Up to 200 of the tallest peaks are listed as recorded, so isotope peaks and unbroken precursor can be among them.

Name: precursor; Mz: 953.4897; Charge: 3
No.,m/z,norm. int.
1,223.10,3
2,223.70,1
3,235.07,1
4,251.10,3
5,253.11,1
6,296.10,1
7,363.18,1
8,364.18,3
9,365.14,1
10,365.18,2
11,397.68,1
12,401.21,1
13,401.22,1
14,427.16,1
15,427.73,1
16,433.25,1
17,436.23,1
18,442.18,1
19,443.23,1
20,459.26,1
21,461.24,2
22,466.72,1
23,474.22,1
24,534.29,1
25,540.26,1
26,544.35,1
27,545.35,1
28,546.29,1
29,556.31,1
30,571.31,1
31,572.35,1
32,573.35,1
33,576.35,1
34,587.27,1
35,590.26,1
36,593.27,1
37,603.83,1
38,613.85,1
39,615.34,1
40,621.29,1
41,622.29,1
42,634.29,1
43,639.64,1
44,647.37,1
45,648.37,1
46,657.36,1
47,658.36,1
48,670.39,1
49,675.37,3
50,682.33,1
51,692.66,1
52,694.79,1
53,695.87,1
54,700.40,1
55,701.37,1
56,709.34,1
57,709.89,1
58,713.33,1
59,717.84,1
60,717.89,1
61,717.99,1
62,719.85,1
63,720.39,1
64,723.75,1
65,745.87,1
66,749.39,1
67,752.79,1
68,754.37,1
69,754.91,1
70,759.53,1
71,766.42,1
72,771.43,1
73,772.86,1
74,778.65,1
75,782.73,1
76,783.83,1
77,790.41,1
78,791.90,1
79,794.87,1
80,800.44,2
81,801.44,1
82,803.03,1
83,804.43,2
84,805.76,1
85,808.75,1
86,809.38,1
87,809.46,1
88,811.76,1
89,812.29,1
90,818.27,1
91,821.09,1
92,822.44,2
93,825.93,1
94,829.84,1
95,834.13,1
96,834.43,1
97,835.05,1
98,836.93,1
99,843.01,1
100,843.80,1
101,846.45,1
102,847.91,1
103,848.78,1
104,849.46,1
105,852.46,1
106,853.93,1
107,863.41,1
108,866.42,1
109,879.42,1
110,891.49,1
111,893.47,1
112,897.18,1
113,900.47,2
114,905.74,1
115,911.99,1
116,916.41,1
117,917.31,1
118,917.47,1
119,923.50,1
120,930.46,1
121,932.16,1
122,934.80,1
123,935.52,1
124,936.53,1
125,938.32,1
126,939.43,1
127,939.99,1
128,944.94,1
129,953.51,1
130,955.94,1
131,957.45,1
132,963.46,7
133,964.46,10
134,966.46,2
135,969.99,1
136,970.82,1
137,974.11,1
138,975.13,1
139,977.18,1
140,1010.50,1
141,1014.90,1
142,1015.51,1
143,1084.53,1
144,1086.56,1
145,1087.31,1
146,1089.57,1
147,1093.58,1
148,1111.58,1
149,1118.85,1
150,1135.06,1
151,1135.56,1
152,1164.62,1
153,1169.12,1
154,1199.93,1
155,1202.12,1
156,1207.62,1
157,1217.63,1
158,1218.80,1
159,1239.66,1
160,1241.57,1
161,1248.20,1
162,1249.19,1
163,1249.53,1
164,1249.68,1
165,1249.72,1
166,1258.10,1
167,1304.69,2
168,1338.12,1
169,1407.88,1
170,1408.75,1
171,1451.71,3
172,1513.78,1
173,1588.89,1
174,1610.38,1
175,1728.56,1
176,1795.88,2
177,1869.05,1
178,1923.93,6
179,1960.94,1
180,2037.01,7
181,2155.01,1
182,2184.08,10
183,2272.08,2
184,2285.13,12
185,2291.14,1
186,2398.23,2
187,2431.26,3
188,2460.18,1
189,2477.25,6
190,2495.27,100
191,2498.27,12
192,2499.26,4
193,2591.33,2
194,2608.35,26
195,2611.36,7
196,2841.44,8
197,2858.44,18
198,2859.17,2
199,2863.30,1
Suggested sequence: SYLPLTFIQTDKPIYNPGQM(ox)VNFR, good
Molecular formula: C132H200N32O37S
Theoretical neutral mass: 2857.4473 Da
Mass error: -0.0 ppm
Share of listed intensity explained: 66%
Bond coverage: 15 of 23
Annotated peaks:
223.10,a2
251.10,b2
364.18,b3
365.18,b3 isotope
436.23,y3
443.23,b4-18
459.26,internal PLTF
461.24,b4
474.22,y8-17(2+)
556.31,b5-18
621.29,y10(2+)
647.37,a6
648.37,a6 isotope
657.36,b6-18
675.37,b6
682.33,y5
700.40,internal PLTFIQ
717.84,y12-17(2+)
790.41,y13(2+)
800.44,b14-18(2+)
804.43,b7-18
809.46,b14(2+)
822.44,b7
847.91,y14(2+)
932.16,parent-64(3+)
935.52,b8
936.53,b8 isotope
964.46,y8
1010.50,y17-17(2+)
1164.62,b10
1241.57,y10
1304.69,y22(2+)
1451.71,y12
1795.88,y15
1923.93,y16
2037.01,y17
2184.08,y18
2285.13,y19
2398.23,y20
2431.26,y21-64
2477.25,y21-18
2495.27,y21
2591.33,y22-17
2608.35,y22
2858.44,parent

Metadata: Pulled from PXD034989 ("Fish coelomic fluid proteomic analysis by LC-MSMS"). The digesting enzyme was trypsin. The instrument was timsTOF Pro.